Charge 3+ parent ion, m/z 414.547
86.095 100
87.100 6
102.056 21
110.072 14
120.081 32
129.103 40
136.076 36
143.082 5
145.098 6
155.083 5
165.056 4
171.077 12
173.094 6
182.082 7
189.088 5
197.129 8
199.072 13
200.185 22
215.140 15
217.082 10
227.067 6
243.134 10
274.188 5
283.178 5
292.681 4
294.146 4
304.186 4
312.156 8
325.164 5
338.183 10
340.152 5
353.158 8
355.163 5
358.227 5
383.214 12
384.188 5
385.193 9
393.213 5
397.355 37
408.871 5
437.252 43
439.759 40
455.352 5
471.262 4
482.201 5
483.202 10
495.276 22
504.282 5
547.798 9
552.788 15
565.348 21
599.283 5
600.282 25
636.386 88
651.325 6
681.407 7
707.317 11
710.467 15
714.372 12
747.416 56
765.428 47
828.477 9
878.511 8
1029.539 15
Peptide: M(ox)SEIEAKVRY
Estimated confidence: 0.99
Calculated mass: 1240.6122 Da; Protein's organism: Homo sapiens; Measured neutral mass: 1240.619 Da; Residues the ladder does not order: none
Assigned peaks: Imm-L/I at 86.095, Imm-L/I 13C at 87.100, Imm-E at 102.056, Imm-Y at 136.076, b2-CH4SO at 171.077, y1 at 182.082, int SE-CO at 189.088, int SE-H2O at 199.072, int EI-CO at 215.140, int SE at 217.082, int EI at 243.134, y4^2+ at 283.178, y2 at 338.183, y6^2+ at 383.214, precursor-CH4SO^3+ at 393.213, precursor-NH3^3+ at 408.871, y3 at 437.252, y7^2+ at 439.759, y8-H2O^2+ at 495.276, y8^2+ at 504.282, y9^2+ at 547.798, y4 at 565.348, y5 at 636.386, y6-H2O at 747.416, y6 at 765.428, y7 at 878.511

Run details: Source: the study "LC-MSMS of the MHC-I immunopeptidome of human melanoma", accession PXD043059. Sampled organism(s): Homo sapiens. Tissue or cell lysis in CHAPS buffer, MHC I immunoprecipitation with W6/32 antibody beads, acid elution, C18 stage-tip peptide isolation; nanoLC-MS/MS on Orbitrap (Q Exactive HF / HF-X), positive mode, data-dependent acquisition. Sample conditions: extract: MHC class I immunoprecipitated peptides. Undigested sample; no protease applied.